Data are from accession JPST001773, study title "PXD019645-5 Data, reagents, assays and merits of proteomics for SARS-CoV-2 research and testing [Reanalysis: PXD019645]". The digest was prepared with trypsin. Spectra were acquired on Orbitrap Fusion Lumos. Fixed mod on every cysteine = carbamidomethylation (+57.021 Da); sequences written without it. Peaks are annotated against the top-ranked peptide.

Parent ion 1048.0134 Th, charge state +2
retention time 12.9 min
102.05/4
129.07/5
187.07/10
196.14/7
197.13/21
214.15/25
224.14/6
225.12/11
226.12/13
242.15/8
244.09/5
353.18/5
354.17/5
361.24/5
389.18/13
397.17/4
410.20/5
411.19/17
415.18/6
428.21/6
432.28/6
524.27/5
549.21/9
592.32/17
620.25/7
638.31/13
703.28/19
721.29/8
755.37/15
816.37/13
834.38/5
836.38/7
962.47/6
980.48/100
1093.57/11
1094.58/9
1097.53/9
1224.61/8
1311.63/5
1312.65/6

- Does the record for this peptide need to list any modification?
  Negative.

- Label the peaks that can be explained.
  [(361.24, "y3"), (432.28, "y4"), (592.32, "y5"), (755.37, "y6"), (980.48, "y8"), (1093.57, "y9"), (1224.61, "y10"), (1311.63, "y11"), (242.15, "b2"), (428.21, "b4"), (962.47, "y8-H2O"), (224.14, "b2-H2O"), (225.12, "b2-NH3"), (353.18, "b3-H2O"), (354.17, "b3-NH3"), (410.20, "b4-H2O"), (411.19, "b4-NH3"), (524.27, "b5-NH3"), (638.31, "b6-H2O"), (1097.53, "b10-H2O"), (214.15, "a2"), (187.07, "internal-EG"), (226.12, "internal-PQ"), (244.09, "internal-DQ"), (389.18, "internal-PQY"), (415.18, "internal-EGLD"), (549.21, "internal-PQYC"), (620.25, "internal-PQYCA"), (721.29, "internal-PQYCAT"), (102.05, "imm E")]

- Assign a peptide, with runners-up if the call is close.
  QIEGLDQSMLPQYCATIK (prob. 99%)

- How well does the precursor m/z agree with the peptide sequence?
  Referenced to the computed m/z of 1048.0136, the error is -0.2 ppm.

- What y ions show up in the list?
  y3, y4, y5, y6, y8, y9, y10 and y11.

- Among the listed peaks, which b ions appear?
  b2 and b4.

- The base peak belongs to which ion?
  The peak at m/z 980.48 is the ion y8, which here means the last 8 residues (PQYCATIK), charge 1+.